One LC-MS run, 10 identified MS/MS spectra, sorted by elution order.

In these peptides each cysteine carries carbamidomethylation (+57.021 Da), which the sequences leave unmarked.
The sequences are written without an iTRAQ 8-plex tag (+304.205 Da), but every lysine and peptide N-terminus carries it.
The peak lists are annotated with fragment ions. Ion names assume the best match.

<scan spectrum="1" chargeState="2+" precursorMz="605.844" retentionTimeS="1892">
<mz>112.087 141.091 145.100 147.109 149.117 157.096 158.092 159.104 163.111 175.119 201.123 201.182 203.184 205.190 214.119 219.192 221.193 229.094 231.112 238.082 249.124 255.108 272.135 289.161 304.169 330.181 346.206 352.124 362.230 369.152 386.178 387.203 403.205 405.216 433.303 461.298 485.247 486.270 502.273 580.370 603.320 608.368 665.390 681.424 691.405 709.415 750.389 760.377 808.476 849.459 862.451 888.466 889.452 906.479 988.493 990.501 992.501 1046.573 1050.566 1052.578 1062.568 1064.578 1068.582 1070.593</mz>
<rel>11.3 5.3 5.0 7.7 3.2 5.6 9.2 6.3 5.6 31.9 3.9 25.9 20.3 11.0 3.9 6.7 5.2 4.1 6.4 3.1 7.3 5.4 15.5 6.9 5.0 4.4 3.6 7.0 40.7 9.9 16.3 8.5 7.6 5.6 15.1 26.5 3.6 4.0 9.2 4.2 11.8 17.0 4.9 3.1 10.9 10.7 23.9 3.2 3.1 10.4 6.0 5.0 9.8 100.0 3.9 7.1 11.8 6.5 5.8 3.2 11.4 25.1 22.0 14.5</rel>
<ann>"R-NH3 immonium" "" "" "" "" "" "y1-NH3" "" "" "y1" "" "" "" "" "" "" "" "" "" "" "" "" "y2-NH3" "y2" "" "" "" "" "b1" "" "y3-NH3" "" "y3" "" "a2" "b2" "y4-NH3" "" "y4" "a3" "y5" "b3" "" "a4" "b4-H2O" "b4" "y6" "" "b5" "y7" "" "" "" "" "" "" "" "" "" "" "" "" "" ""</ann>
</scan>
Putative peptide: GVFTVNNR - 99%
PTMs: only the fixed ones | Intensity explained: 40% | Bond coverage: 7 of 7 | Precursor neutral mass: 1209.673 Da

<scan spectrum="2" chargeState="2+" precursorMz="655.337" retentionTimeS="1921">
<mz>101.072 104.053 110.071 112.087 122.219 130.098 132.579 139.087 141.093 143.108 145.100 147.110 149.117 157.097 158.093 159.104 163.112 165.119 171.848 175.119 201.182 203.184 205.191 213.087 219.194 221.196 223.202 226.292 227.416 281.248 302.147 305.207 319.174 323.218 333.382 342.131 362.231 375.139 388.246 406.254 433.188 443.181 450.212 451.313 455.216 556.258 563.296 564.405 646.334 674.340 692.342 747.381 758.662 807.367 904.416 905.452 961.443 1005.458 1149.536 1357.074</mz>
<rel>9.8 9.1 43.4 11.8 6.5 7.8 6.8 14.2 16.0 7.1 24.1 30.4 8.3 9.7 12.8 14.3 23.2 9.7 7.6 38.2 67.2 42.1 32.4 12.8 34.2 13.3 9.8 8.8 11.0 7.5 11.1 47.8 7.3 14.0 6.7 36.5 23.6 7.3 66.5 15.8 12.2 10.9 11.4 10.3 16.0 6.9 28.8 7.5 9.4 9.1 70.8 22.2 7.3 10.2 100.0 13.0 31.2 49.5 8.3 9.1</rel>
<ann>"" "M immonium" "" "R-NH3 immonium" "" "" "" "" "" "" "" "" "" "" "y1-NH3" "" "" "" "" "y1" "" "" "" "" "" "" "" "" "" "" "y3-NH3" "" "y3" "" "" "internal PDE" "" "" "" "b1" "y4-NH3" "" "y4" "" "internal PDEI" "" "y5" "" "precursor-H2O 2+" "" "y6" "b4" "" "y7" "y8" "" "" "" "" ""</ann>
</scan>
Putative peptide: TPDEIMSGR - 99%
PTMs: only the fixed ones | Intensity explained: 34% | Bond coverage: 7 of 8 | Precursor neutral mass: 1308.659 Da

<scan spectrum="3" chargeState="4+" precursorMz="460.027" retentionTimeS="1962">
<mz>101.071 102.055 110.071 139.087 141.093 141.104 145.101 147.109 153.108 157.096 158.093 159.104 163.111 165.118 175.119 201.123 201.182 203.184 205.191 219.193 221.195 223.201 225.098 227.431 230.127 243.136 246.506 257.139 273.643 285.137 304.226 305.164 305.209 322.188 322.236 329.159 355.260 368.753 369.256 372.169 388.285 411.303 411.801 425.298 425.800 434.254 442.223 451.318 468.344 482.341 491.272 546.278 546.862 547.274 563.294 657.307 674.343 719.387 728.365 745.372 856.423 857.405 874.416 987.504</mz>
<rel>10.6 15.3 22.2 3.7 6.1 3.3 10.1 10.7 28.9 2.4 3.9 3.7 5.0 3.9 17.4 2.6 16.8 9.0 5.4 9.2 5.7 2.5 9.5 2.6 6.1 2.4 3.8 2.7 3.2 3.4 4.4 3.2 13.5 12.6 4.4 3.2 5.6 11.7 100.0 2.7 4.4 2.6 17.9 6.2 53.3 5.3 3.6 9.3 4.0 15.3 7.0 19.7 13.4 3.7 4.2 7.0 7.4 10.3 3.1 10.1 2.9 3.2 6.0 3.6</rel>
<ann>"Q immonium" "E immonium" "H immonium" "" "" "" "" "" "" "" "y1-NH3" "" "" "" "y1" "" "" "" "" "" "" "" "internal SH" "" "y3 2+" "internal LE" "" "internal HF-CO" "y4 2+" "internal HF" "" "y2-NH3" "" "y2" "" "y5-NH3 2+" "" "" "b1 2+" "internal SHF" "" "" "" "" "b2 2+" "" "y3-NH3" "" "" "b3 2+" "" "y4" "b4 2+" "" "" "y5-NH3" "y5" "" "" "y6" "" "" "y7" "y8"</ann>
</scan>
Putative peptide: KLLEAQSHFR - 99%
PTMs: only the fixed ones | Intensity explained: 58% | Bond coverage: 9 of 9 | Precursor neutral mass: 1836.079 Da

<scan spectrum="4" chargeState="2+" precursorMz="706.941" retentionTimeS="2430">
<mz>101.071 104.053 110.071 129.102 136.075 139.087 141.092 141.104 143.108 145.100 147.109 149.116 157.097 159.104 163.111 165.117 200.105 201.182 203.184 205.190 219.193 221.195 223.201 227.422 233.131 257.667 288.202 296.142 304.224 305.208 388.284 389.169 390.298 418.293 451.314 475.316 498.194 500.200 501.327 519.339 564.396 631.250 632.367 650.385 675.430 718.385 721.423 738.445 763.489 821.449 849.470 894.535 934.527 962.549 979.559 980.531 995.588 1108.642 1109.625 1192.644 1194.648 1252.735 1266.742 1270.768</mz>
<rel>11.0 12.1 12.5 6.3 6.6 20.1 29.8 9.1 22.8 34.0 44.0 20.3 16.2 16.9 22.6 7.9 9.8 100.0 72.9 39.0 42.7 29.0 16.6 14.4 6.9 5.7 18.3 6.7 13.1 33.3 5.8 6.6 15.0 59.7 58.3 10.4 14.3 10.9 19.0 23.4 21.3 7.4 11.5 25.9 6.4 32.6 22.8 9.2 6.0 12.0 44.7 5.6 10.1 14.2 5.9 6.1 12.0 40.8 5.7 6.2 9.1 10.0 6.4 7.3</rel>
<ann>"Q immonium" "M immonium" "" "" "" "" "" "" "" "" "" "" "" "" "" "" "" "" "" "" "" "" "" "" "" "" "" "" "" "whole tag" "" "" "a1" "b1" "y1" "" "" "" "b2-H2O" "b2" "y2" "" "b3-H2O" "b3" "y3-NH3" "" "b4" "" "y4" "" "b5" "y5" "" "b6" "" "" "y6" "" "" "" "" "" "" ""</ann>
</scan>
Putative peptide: LTMAQLK - 99%
PTMs: only the fixed ones | Intensity explained: 32% | Bond coverage: 6 of 6 | Precursor neutral mass: 1411.867 Da

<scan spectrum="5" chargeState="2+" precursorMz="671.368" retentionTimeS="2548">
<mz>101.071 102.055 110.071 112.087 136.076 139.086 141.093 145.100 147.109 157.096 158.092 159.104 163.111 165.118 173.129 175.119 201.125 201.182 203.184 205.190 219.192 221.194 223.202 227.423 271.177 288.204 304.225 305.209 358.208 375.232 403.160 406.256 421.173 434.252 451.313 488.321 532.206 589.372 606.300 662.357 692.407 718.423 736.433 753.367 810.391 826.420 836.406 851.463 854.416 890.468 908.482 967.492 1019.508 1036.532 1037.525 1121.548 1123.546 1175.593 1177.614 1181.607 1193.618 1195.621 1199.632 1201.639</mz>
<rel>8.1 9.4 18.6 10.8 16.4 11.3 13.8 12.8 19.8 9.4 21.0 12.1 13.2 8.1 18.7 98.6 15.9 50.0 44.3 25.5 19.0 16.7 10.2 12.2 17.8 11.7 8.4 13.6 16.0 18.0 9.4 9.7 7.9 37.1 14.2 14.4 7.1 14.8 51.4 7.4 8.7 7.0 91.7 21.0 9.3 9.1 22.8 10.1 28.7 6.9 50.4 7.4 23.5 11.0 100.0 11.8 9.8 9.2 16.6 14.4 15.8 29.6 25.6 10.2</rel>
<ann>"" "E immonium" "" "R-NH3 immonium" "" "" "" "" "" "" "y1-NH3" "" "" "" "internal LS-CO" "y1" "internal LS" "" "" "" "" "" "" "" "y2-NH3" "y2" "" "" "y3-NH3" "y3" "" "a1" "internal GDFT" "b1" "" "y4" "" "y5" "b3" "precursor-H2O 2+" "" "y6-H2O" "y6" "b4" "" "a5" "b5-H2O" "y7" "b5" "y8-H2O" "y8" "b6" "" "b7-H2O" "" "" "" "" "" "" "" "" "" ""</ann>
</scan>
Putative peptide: EGDFTLSLR - 99%
PTMs: only the fixed ones | Intensity explained: 50% | Bond coverage: 8 of 8 | Precursor neutral mass: 1340.721 Da

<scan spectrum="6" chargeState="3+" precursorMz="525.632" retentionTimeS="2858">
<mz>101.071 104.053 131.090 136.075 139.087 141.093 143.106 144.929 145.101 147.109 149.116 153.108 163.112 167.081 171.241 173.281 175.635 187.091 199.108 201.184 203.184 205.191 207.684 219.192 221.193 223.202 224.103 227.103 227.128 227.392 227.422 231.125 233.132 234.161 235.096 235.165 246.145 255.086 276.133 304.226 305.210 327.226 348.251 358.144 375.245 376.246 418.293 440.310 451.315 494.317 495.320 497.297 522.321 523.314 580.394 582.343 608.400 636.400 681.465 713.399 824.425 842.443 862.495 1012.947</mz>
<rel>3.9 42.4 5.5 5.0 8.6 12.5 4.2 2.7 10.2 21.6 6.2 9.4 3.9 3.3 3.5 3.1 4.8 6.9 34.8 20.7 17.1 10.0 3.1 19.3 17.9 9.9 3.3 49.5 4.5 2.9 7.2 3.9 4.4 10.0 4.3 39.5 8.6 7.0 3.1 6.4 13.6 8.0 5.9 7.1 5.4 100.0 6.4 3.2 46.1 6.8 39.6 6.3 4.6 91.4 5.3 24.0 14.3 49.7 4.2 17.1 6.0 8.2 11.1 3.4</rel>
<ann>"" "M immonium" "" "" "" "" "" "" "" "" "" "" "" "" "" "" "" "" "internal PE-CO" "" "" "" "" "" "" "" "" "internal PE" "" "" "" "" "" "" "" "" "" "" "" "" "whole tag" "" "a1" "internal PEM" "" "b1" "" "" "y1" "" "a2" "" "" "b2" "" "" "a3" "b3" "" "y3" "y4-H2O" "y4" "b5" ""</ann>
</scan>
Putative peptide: AFLPEMMK - 98%
PTMs: only the fixed ones | Intensity explained: 58% | Bond coverage: 6 of 7 | Precursor neutral mass: 1573.874 Da

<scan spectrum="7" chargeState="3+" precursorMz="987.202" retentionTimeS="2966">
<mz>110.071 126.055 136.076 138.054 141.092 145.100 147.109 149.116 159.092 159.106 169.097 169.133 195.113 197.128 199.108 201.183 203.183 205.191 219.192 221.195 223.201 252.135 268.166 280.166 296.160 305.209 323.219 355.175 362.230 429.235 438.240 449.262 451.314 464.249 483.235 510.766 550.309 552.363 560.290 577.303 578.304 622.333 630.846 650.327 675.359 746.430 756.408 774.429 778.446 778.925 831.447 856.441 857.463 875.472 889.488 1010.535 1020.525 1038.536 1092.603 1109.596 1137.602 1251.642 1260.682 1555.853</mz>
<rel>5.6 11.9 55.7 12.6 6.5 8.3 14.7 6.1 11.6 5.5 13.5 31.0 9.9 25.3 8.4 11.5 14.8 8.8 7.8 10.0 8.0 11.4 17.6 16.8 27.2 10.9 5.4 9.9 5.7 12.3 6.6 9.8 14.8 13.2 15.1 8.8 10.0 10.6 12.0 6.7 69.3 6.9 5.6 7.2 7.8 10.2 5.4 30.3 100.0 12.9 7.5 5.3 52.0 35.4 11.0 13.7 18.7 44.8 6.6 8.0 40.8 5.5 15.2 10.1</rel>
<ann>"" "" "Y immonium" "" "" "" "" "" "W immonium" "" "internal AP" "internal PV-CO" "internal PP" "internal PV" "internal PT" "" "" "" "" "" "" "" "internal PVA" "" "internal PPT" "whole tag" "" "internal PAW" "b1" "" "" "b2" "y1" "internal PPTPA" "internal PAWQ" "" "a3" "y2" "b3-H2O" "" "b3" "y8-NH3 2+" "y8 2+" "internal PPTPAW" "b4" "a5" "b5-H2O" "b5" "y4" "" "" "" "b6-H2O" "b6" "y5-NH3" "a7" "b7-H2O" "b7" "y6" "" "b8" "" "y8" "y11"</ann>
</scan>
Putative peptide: GSEPVTYVPVAPPTPAWQPETK - 99%
PTMs: only the fixed ones | Intensity explained: 77% | Bond coverage: 14 of 21 | Precursor neutral mass: 2958.584 Da

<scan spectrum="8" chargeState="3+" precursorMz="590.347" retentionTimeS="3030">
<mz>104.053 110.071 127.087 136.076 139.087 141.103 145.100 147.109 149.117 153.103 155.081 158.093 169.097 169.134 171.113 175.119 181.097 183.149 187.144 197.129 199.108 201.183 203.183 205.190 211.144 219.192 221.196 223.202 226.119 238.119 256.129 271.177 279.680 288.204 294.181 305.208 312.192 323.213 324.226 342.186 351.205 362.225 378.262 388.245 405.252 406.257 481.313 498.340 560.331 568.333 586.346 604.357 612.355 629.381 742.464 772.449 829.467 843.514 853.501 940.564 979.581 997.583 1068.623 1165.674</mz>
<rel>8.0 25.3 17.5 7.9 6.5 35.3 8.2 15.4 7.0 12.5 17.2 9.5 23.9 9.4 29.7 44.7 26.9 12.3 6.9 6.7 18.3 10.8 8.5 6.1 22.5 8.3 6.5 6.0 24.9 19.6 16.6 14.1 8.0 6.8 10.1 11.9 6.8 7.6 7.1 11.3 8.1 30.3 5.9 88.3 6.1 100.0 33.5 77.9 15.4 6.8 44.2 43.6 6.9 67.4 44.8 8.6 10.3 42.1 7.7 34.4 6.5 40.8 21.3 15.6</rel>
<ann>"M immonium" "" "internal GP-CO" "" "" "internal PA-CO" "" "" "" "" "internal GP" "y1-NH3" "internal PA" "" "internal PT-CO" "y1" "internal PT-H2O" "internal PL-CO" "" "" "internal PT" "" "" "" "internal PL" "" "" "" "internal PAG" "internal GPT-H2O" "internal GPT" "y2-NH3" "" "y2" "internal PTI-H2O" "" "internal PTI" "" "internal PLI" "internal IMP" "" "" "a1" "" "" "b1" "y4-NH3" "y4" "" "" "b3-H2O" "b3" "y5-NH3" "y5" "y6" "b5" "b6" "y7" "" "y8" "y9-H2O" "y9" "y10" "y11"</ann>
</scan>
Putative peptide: TPTPAGPTIMPLIR - 99%
PTMs: only the fixed ones | Intensity explained: 74% | Bond coverage: 11 of 13 | Precursor neutral mass: 1768.019 Da

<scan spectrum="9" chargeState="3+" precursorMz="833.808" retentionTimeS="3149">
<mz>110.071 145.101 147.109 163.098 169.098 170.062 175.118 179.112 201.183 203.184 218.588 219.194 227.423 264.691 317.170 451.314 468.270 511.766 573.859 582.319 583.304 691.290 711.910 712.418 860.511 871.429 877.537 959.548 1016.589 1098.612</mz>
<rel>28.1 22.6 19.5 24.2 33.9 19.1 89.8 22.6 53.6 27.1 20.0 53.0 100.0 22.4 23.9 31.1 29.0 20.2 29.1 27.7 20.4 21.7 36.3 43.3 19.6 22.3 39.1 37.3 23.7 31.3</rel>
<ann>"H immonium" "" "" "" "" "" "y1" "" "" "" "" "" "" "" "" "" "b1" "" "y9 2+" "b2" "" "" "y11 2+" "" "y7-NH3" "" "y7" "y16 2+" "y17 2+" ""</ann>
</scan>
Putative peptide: YNPAVIDFEIRPIHEILR - 90%
PTMs: only the fixed ones | Intensity explained: 36% | Bond coverage: 6 of 17 | Precursor neutral mass: 2498.402 Da

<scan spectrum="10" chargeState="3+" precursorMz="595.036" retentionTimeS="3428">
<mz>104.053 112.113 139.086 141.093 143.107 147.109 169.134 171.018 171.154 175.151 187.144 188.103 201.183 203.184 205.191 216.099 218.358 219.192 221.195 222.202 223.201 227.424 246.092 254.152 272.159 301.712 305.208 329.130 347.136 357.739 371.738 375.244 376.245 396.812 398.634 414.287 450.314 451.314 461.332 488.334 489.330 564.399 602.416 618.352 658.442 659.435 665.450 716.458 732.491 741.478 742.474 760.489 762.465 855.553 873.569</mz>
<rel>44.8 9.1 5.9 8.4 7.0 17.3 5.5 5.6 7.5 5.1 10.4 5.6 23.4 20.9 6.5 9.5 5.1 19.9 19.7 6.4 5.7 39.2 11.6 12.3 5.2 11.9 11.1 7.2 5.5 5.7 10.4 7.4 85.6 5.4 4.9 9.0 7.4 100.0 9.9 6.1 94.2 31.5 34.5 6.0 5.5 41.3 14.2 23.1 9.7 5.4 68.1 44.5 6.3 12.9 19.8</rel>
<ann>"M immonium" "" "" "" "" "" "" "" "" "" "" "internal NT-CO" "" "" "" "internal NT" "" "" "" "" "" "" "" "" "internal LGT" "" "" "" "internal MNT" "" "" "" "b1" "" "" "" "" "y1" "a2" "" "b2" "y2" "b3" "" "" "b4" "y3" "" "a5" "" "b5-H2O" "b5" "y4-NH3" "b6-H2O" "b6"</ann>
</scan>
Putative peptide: AILGTIMNTIK - 99%
PTMs: only the fixed ones | Intensity explained: 63% | Bond coverage: 9 of 10 | Precursor neutral mass: 1782.086 Da

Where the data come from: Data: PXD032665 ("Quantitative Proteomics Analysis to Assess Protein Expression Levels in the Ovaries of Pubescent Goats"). Origin (species): Capra hircus. Recorded for this sample: strain: Anhui white goat; material: ovary; itraq mix: prepubertal and pubertal ovaries. Digestion protease: trypsin. Spectra from Q Exactive HF.